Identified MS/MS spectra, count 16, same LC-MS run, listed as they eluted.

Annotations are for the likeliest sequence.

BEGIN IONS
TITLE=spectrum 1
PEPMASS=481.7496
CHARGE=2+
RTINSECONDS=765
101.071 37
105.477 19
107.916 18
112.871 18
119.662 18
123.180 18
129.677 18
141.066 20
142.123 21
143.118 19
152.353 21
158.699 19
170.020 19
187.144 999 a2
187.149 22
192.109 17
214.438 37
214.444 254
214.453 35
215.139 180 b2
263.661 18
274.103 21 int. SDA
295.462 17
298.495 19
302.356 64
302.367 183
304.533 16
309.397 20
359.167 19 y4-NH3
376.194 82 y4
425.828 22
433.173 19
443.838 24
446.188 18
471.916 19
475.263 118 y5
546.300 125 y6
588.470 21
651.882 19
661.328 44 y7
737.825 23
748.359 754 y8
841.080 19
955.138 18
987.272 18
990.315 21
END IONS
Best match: TISDAVSGGR 99%
Intensity explained: 66%
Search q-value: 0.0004
Measured neutral mass: 961.485 Da

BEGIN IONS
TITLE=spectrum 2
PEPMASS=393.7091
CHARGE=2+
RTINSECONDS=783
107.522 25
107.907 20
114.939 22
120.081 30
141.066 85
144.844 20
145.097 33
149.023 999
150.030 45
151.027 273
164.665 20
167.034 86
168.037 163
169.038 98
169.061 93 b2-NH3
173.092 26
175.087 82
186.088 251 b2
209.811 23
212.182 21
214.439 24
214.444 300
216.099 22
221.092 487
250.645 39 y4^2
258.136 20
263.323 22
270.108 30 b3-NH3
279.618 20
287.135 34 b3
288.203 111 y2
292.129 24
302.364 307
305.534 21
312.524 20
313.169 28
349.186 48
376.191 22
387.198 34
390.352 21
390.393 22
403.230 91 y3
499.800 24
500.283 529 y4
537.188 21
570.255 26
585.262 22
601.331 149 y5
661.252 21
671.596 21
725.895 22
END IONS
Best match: NATPDIR 95%
Intensity explained: 27%
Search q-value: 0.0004
Measured neutral mass: 785.404 Da

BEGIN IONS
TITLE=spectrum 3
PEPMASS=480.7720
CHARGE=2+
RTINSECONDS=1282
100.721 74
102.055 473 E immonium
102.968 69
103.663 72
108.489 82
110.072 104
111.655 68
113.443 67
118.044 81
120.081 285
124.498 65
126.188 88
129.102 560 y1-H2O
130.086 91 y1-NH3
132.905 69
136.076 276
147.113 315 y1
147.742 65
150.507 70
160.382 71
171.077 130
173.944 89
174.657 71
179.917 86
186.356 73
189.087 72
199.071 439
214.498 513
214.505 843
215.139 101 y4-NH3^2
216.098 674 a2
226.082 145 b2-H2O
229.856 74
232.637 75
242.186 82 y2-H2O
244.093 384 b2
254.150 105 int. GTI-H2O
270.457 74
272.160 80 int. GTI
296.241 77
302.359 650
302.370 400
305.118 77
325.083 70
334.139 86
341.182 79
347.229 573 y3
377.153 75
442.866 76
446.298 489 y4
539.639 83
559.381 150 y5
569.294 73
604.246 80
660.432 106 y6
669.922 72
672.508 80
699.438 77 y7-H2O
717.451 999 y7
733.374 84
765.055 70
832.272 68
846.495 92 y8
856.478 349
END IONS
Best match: NEGTIVSLK 99%
Intensity explained: 45%
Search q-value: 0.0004
Measured neutral mass: 959.529 Da

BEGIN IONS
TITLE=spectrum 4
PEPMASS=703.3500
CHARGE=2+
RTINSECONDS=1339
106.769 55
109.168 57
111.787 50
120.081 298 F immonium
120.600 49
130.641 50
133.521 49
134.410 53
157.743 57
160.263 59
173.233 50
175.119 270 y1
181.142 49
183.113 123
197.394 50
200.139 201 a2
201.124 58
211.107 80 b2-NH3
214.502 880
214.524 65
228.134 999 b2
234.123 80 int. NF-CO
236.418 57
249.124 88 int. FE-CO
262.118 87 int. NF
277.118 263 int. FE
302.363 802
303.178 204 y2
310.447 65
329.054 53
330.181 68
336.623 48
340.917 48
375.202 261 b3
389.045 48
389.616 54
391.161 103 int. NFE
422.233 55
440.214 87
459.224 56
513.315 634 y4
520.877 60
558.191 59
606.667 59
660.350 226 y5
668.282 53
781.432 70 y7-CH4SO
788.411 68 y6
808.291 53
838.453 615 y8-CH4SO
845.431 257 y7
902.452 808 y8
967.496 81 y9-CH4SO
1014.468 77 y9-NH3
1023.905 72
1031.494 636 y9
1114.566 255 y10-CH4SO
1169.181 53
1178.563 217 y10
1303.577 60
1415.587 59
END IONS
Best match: INFEGGQM[+15.9949]PIQR 99%
Intensity explained: 65%
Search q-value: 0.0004
Measured neutral mass: 1404.685 Da

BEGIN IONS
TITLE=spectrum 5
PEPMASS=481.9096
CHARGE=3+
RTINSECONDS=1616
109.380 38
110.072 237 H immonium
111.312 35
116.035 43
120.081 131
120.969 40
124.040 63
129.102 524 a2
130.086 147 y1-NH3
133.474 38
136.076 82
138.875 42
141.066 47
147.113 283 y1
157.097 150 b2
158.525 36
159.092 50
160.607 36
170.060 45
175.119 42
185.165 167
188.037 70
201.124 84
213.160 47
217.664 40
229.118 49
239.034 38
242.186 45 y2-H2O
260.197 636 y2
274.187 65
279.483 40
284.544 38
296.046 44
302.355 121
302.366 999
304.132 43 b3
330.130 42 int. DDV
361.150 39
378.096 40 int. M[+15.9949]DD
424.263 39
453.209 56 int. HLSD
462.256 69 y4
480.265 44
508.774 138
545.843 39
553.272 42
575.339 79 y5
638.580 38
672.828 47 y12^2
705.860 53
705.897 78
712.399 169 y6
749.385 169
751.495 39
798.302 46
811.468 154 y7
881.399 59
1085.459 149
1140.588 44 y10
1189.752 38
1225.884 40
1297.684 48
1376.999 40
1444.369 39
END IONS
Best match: VGM[+15.9949]DDVVHLSDLK 99%
Intensity explained: 42%
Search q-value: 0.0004
Measured neutral mass: 1442.707 Da

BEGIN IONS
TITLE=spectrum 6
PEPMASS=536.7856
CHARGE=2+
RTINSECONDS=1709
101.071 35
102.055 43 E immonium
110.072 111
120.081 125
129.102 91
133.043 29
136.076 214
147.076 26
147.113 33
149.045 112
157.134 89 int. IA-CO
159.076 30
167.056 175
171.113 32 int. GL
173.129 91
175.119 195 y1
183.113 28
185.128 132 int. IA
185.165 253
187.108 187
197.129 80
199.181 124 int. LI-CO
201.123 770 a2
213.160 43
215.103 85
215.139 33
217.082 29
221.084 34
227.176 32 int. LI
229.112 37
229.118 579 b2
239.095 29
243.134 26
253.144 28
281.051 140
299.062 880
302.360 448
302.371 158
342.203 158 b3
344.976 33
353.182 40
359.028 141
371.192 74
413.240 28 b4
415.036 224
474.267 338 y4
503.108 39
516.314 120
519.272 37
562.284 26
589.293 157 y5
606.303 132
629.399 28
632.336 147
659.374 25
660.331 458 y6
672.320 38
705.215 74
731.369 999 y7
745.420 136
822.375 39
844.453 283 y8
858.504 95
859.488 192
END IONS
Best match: DLIAADGLER 99%
Intensity explained: 46%
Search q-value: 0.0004
Measured neutral mass: 1071.557 Da
Probable co-eluting peptide: ELQLC[+57.0215]AASESAC[+57.0215]IR (3+, m/z 536.59): b2 243.13, b3 371.19, y4 519.27, y5 606.30, y7 822.38

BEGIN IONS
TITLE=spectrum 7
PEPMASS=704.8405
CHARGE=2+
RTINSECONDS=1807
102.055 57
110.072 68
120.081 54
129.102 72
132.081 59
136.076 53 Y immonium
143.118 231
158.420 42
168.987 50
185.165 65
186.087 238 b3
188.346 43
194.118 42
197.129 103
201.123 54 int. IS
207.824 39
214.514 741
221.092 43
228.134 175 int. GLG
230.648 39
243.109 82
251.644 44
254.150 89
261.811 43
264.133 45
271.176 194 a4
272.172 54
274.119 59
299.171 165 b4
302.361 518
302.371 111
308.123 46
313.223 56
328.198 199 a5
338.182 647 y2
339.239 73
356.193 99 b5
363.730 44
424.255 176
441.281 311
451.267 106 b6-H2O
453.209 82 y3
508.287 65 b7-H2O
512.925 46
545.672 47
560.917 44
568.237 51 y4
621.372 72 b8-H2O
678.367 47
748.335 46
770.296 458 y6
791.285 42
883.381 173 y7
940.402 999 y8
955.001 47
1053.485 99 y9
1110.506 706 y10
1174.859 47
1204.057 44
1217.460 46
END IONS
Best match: GAGLGIGISDDDYR 99%
Intensity explained: 54%
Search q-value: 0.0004
Measured neutral mass: 1407.666 Da

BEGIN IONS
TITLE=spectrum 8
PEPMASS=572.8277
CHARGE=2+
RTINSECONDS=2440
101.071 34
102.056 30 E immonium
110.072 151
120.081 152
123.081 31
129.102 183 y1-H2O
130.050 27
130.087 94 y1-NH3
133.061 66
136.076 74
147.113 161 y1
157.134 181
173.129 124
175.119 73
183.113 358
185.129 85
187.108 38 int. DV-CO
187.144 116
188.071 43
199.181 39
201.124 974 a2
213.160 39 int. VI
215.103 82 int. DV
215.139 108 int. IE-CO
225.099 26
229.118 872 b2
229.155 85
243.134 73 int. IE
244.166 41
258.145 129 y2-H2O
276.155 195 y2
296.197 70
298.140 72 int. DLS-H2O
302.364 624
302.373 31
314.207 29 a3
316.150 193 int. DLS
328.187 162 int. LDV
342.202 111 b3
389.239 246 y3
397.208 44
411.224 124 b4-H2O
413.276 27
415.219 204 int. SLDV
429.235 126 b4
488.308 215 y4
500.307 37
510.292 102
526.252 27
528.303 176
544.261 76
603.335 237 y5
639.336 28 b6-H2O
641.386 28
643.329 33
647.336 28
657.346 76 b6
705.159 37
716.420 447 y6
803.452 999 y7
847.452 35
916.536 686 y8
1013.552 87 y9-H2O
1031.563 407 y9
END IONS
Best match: LDLSLDVIEK 99%
Intensity explained: 71%
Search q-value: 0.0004
Measured neutral mass: 1143.641 Da

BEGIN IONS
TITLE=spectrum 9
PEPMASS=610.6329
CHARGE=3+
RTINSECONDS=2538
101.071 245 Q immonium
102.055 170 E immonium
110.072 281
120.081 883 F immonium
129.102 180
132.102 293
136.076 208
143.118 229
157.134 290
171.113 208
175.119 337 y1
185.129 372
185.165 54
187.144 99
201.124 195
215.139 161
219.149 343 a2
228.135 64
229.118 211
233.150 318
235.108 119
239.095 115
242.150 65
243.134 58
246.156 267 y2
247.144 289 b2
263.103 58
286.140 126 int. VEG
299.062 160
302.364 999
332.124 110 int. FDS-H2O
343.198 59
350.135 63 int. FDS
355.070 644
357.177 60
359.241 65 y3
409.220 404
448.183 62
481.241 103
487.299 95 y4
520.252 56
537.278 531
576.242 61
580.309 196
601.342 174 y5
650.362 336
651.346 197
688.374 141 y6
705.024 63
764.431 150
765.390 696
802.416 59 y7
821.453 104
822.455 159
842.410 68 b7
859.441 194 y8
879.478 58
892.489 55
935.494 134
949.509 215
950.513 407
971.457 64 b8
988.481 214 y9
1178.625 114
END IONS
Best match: FVFDSFVEGNSNQLAR 99%
Intensity explained: 29%
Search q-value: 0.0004
Measured neutral mass: 1828.877 Da
Probable co-eluting peptide: LTEHVALGAGLDLQYAR (3+, m/z 609.67): b2 215.14, y3 409.22, b4 481.24, y4 537.28, b5 580.31, y5 650.36, b6 651.35, b7 764.43, y6 765.39, b8 821.45, b9 892.49, y8 935.49, b10 949.51

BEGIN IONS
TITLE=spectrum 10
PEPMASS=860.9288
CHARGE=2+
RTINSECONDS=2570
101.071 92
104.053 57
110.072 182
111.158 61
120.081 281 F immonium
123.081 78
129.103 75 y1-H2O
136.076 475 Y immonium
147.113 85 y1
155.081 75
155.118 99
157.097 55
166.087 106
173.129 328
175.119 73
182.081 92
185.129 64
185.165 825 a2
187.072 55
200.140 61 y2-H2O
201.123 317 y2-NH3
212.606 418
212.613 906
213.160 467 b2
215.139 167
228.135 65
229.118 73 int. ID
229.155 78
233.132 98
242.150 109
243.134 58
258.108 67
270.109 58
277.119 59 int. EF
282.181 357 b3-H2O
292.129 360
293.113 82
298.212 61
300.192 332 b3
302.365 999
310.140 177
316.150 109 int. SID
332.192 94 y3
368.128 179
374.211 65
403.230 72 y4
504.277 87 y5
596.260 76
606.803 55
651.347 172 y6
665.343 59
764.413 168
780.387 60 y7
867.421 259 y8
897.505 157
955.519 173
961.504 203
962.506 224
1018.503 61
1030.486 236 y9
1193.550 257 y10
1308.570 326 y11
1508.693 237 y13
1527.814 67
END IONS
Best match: VISIDYYSEFTANAK 99%
Intensity explained: 45%
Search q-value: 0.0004
Measured neutral mass: 1719.843 Da

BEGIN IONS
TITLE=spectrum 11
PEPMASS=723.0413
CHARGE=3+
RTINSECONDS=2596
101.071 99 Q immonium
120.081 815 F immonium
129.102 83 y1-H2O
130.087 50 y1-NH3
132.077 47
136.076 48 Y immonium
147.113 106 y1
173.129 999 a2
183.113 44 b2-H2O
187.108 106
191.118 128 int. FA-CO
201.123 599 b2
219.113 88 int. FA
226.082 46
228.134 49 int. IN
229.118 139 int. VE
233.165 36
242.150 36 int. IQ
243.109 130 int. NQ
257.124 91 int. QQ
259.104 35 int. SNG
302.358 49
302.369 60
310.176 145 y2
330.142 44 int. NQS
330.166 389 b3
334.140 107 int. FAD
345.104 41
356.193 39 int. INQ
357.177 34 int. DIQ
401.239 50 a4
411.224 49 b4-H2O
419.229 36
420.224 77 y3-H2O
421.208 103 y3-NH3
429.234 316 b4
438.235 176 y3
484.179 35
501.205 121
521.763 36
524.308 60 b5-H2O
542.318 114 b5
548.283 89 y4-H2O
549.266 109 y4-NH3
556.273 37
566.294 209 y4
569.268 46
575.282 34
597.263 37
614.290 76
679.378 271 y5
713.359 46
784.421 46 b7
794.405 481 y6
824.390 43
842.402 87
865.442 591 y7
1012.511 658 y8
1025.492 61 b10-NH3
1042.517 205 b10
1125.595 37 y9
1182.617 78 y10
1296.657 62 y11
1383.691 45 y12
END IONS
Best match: TVEVINQSNGLFADIQQYK 99%
Intensity explained: 89%
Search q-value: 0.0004
Measured neutral mass: 2166.102 Da

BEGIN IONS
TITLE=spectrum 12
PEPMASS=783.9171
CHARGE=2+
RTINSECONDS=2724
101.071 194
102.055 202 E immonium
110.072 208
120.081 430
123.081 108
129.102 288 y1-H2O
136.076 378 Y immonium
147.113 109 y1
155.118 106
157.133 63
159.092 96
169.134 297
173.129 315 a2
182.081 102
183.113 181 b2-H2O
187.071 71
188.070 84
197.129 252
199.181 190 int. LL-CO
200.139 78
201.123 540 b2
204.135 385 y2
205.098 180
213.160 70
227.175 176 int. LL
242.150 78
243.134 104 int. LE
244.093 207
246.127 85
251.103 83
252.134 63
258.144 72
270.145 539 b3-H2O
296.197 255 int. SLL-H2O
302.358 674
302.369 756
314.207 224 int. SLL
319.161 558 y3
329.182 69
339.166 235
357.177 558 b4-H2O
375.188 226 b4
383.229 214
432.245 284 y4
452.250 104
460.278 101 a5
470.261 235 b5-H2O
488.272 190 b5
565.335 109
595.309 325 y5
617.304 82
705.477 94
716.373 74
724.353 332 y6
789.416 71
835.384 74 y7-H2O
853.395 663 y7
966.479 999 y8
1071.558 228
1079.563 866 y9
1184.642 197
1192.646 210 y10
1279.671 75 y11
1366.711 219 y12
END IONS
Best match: LSSSLLLEEYIDGK 99%
Intensity explained: 63%
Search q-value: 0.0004
Measured neutral mass: 1565.820 Da

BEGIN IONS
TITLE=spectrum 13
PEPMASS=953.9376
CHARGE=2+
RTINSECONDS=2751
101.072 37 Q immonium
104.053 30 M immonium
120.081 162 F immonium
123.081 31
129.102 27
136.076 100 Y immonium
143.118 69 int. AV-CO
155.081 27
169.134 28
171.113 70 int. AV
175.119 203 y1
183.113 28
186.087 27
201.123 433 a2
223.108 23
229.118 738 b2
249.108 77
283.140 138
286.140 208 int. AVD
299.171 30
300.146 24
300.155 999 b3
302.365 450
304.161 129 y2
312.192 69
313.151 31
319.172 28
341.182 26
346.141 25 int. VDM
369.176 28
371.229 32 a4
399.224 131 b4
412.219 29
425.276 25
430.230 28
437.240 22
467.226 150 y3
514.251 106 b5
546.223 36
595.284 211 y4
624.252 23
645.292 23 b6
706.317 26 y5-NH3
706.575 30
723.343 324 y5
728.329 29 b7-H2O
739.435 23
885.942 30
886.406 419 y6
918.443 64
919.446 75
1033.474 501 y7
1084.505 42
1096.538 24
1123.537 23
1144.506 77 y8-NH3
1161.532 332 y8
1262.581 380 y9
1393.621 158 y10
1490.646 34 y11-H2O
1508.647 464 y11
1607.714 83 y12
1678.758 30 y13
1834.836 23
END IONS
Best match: DLAVDMTQFYQQYER 99%
Intensity explained: 81%
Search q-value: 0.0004
Measured neutral mass: 1905.861 Da

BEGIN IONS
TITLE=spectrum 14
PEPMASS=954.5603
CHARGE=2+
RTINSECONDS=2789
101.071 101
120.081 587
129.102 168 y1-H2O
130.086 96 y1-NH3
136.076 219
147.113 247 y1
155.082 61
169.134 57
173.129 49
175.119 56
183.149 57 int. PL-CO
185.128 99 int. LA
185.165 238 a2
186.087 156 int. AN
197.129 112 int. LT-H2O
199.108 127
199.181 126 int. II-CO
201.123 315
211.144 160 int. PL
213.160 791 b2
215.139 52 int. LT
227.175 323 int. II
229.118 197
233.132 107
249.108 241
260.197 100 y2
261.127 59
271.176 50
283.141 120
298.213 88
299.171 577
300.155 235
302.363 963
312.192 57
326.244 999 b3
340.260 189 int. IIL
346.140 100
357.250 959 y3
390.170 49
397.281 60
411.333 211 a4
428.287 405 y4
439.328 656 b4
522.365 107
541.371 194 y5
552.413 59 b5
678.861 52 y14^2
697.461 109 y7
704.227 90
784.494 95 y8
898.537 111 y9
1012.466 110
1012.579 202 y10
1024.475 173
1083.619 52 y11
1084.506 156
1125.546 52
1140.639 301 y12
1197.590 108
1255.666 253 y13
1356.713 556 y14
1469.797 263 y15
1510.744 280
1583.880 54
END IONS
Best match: VIILLTDGANNSGVLAPLK 99%
Intensity explained: 60%
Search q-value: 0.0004
Measured neutral mass: 1907.106 Da

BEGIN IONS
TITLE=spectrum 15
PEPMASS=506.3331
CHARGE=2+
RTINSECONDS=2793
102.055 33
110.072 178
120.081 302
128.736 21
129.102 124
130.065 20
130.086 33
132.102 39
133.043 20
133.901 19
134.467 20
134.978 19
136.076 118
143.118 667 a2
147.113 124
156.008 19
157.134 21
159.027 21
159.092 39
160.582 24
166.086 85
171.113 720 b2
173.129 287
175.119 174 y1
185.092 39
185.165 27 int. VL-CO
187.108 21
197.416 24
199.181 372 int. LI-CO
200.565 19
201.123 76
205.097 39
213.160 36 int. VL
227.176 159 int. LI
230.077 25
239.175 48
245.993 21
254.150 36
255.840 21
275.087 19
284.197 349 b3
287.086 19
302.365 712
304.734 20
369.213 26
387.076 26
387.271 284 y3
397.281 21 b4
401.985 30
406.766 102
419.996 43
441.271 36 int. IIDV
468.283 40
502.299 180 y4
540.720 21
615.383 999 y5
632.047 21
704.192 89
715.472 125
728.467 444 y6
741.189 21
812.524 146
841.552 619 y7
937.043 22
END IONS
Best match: AVLIIDVLR 90%
Intensity explained: 60%
Measured neutral mass: 1010.652 Da

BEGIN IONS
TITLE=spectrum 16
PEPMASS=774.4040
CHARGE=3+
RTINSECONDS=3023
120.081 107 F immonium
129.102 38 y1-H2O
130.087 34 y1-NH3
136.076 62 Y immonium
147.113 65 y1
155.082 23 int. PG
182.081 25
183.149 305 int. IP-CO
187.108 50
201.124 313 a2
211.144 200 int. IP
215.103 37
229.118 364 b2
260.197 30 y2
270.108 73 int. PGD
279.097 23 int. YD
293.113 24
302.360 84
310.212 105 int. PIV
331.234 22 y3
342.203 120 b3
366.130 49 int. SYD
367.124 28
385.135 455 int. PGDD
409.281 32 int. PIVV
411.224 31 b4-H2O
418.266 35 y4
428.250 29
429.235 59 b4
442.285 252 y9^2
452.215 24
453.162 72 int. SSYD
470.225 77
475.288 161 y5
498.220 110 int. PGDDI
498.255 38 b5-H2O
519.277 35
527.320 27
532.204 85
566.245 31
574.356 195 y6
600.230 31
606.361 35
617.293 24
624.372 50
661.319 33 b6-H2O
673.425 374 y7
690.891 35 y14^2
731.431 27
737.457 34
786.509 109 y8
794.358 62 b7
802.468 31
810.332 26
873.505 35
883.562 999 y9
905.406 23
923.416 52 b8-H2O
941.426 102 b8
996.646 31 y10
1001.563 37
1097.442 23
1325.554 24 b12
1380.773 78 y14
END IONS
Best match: DLLSSYDFPGDDIPIVVGSALK 99%
Intensity explained: 85%
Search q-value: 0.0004
Measured neutral mass: 2320.190 Da

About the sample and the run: Organism: Legionella pneumophila. The protein sample was treated with trypsin for digestion. Instrument: Q Exactive, HCD.